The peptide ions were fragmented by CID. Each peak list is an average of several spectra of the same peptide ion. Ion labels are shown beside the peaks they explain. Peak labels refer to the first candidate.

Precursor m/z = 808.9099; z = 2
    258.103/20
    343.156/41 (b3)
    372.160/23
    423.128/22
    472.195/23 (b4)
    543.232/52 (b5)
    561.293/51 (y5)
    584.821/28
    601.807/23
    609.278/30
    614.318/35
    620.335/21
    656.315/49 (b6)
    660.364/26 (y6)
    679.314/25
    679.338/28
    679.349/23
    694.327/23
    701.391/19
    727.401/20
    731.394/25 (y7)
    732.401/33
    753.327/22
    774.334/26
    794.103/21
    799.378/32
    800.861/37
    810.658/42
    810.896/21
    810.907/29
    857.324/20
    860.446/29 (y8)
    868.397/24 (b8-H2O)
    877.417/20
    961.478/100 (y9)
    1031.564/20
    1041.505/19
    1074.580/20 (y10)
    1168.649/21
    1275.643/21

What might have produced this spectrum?
DVQEAITEAVSVAER (confidence 99%)